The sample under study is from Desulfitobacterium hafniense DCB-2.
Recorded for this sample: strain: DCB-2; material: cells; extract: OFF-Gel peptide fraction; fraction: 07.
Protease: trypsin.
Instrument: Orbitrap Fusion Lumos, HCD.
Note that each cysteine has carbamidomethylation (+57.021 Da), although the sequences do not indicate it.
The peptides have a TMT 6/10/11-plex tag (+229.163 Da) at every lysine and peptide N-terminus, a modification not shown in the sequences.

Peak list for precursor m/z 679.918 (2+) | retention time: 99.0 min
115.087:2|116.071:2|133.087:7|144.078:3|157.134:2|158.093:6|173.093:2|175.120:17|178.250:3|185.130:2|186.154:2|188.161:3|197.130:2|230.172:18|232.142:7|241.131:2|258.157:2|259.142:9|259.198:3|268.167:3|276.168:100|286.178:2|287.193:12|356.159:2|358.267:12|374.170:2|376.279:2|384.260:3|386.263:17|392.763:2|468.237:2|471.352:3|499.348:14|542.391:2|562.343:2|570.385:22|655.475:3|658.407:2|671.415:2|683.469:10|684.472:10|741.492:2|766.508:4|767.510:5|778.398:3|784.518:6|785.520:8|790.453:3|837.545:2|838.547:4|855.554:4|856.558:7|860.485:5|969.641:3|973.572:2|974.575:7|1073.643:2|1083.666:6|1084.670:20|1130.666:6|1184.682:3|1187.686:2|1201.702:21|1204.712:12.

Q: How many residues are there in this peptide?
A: 11 residues long.

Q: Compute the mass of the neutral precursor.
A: 1357.821 Da, obtained as 2 × (m/z − 1.00728).

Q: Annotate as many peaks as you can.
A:
| m/z | ion |
|---|---|
| 175.120 | y_1 +R |
| 276.168 | y_2 +T |
| 860.485 | y_8 |
| 973.572 | y_9 +L |
| 287.193 | b_1 +G |
| 386.263 | b_2 +V |
| 499.348 | b_3 +L |
| 570.385 | b_4 +A |
| 683.469 | b_5 +L |
| 784.518 | b_6 +T |
| 855.554 | b_7 +A |
| 1083.666 | b_9 +LD |
| 158.093 | y_1-NH3 |
| 258.157 | y_2-H2O |
| 259.142 | y_2-NH3 |
| 374.170 | y_3-NH3 |
| 766.508 | b_6-H2O |
| 837.545 | b_7-H2O |
| 259.198 | a_1 |
| 358.267 | a_2 |
| 471.352 | a_3 |
| 542.391 | a_4 |
| 655.475 | a_5 |
| 157.134 | internal-LA-CO |
| 173.093 | internal-TA |
| 185.130 | internal-LA |
| 268.167 | internal-ALT-H2O |
| 286.178 | internal-ALT |
| 230.172 | whole tag |

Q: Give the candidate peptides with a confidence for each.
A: GVLALTALDTR
Confidence: firm, 99%

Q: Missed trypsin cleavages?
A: No, none.